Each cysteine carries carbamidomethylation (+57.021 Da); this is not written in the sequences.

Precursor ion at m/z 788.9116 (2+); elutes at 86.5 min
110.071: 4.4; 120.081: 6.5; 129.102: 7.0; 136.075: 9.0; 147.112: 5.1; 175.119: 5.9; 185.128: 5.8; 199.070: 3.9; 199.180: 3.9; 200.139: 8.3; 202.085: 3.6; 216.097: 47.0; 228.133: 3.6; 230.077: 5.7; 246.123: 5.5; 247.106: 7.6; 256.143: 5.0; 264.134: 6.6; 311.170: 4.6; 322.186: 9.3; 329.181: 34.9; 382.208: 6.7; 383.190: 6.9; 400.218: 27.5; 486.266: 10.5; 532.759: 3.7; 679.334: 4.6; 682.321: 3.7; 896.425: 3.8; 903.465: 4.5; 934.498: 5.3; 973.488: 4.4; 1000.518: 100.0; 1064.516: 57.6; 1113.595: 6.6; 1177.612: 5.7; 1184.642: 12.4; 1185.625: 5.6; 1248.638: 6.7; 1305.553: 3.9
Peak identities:
175.119: y1 +R
322.186: y2 +F
896.425: y7
1064.516: y9 +PA
532.759: y9^2+
1248.638: y11 +AI
216.097: b2 +SQ
329.181: b3 +I
400.218: b4 +A
903.465: y8-CH4SO
1000.518: y9-CH4SO
1113.595: y10-CH4SO
1184.642: y11-CH4SO
199.070: b2-NH3
311.170: b3-H2O
382.208: b4-H2O
383.190: b4-NH3
185.128: int. IA
120.081: imm(F)
Peptide candidates:
1) SQIAIPAQGM(ox)IEFR (0.99)
Calculated mass: 1575.8079 Da
Precursor mass error: +0.5 ppm
Backbone bonds with an ion: 7 of 13
Observed mass: 1575.809 Da

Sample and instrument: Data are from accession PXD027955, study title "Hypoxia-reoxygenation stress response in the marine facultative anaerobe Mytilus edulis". The sample originates from Mytilus edulis. Conditions of this sample: material: digestive gland mitochondria; extract: phosphoprotein enrichment; treatment: normoxic control. Digestion enzyme: trypsin. Source instrument: Q Exactive.